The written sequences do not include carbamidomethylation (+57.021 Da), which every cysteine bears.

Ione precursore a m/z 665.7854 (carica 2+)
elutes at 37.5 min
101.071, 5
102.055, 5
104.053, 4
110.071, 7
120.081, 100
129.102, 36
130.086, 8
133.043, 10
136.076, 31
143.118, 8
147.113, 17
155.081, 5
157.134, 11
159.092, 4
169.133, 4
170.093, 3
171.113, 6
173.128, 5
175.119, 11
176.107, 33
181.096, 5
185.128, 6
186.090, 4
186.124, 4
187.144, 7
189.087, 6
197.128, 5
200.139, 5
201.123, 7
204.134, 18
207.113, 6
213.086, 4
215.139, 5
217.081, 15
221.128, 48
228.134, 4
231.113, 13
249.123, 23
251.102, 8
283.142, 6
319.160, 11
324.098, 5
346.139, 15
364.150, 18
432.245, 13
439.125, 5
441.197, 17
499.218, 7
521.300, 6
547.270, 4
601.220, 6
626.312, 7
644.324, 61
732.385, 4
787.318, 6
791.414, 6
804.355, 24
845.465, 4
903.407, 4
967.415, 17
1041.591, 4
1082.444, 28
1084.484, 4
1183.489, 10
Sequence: FTDYCPDLDGK
Probability: 0.99
Modified residues: only the fixed ones; Elemental formula: C58H83N13O21S; Theoretical neutral mass: 1329.5547 Da; Precursor error: +1.1 ppm; Explained intensity: 71%; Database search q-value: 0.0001; Measured neutral mass: 1329.556 Da
Peak identities:
101.071, 5 "none"
102.055, 5 "none"
104.053, 4 "none"
110.071, 7 "none"
120.081, 100 "immonium F"
129.102, 36 "y1-18"
130.086, 8 "y1-17"
133.043, 10 "immonium C(cam)"
136.076, 31 "immonium Y"
143.118, 8 "none"
147.113, 17 "y1"
155.081, 5 "none"
157.134, 11 "none"
159.092, 4 "none"
169.133, 4 "none"
170.093, 3 "none"
171.113, 6 "none"
173.128, 5 "none"
175.119, 11 "none"
176.107, 33 "none"
181.096, 5 "none"
185.128, 6 "none"
186.090, 4 "none"
186.124, 4 "y2-18"
187.144, 7 "none"
189.087, 6 "internal-TD-28"
197.128, 5 "none"
200.139, 5 "none"
201.123, 7 "none"
204.134, 18 "y2"
207.113, 6 "none"
213.086, 4 "internal-PD"
215.139, 5 "none"
217.081, 15 "internal-TD"
221.128, 48 "a2"
228.134, 4 "none"
231.113, 13 "b2-18"
249.123, 23 "b2"
251.102, 8 "none"
283.142, 6 "none"
319.160, 11 "y3"
324.098, 5 "internal-YC"
346.139, 15 "b3-18"
364.150, 18 "b3"
432.245, 13 "y4"
439.125, 5 "internal-DYC"
441.197, 17 "internal-PDLD"
499.218, 7 "none"
521.300, 6 "none"
547.270, 4 "y5"
601.220, 6 "none"
626.312, 7 "y6-18"
644.324, 61 "y6"
732.385, 4 "none"
787.318, 6 "none"
791.414, 6 "none"
804.355, 24 "y7"
845.465, 4 "none"
903.407, 4 "none"
967.415, 17 "y8"
1041.591, 4 "none"
1082.444, 28 "y9"
1084.484, 4 "none"
1183.489, 10 "y10"

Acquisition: The sample was digested using trypsin.